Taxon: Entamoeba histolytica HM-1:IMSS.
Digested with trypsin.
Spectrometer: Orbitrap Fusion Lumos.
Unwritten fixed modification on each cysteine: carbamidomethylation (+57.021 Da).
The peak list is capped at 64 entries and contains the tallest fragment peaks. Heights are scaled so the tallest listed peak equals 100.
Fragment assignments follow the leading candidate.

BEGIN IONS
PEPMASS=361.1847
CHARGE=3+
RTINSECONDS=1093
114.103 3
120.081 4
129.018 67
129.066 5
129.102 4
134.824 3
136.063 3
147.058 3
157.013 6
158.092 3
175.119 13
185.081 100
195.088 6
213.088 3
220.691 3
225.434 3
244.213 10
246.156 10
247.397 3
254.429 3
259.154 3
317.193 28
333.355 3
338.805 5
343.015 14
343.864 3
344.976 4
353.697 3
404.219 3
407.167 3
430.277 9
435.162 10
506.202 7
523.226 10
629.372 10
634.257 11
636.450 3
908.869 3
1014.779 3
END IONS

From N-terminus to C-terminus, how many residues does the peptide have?
A total of 10 residues.

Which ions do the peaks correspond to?
y1 +R	175.119
y2 +A	246.156
y3 +A	317.193
y4 +I	430.277
y6 +AQ	629.372
y1-NH3	158.092
b4-H2O	435.162
b5-H2O	506.202
b6-H2O	634.257

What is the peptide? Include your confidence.
EEGHAQIAAR
Reliability: 99%